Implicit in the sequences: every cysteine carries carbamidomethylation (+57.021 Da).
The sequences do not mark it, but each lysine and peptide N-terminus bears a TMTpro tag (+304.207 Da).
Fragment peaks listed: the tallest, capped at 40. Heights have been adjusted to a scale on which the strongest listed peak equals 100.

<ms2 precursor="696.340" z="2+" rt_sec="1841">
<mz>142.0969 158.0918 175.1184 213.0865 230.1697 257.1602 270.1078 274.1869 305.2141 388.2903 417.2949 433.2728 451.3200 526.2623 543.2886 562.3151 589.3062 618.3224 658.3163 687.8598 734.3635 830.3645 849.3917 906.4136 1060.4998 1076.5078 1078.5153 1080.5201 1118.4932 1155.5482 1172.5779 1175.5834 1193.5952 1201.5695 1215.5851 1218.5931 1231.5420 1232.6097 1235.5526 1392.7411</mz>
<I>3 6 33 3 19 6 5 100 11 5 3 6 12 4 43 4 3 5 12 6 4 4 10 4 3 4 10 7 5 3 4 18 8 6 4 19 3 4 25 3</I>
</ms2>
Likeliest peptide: QEGDDGPDVR [very strong]
Chemical formula: C50[13C]7H91N15[15N]2O23
Calculated monoisotopic mass: 1390.6649 Da
Bonds covered: 7 of 9
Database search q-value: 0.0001
Protein: CRK SH3-binding GNRP (Rapgef1, Q3UHC1)
Protein positions: 831-840
Taxon: Mus musculus
Measured neutral mass: 1390.665 Da
What each peak is:
y2	274.1869
y5	543.2886
y1	175.1184
y6	658.3163
whole tag	305.2141
b5	849.3917
b1	433.2728
y2-17	257.1602
y1-17	158.0918
b8	1118.4932
int DGP	270.1078
b6	906.4136
b4	734.3635
y8	830.3645
b2	562.3151
y5-17	526.2623
int PD	213.0865

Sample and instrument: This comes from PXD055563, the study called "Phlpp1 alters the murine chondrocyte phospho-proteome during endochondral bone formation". Sample organism: Mus musculus. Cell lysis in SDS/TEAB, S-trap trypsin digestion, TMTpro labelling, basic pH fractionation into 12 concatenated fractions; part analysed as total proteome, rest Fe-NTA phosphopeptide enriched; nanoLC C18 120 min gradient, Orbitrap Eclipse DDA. The sample: material: chondrocytes; extract: total protein (unenriched); fraction: 11. Enzyme: trypsin.